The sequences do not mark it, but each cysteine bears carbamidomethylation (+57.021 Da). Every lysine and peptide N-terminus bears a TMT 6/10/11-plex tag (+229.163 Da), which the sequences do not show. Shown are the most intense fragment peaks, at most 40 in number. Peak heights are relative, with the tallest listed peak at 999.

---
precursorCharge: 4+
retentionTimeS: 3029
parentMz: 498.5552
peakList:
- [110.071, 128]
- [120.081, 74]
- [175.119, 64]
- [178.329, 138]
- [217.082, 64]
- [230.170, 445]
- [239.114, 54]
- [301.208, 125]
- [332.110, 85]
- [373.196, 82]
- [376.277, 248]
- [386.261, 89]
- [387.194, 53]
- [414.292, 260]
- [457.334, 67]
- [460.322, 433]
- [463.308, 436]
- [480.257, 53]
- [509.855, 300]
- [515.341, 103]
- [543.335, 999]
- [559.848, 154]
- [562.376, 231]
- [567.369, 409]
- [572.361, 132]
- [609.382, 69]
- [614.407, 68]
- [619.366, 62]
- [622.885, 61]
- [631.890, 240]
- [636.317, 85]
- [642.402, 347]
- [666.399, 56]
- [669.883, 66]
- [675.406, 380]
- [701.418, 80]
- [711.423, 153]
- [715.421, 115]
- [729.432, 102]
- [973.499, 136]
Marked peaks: int SE = 217.082, intact tag = 230.170, b1 = 301.208, int SED = 332.110, y1 = 376.277, b2 = 414.292, int VK = 457.334, y4²⁺ = 460.322, y2 = 463.308, y5²⁺ = 509.855, a3 = 515.341, b3 = 543.335, y3 = 562.376, y6²⁺ = 567.369, int DVK = 572.361, a4 = 614.407, y7-H2O²⁺ = 622.885, y7²⁺ = 631.890, b4 = 642.402, y8-H2O²⁺ = 666.399, y8²⁺ = 675.406, b5-H2O = 711.423, b9²⁺ = 715.421, b5 = 729.432, b7 = 973.499
Candidate: ALEVSEDVKVSK - 99%
Formula: C80[13C]12H158N17[15N]3O27
Calculated mass: 1990.1919 Da
Precursor error: -0.1 ppm
Share of listed intensity explained: 83%
Backbone bonds with an ion: 11 of 11
Measured neutral mass: 1990.192 Da

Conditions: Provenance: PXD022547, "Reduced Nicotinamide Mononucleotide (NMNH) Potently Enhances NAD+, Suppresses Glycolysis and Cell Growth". The sample was sourced from Homo sapiens. Recorded for this sample: material: cultured cells. Proteolytic enzyme: trypsin. Instrument = Orbitrap Fusion Lumos; fragmentation = HCD.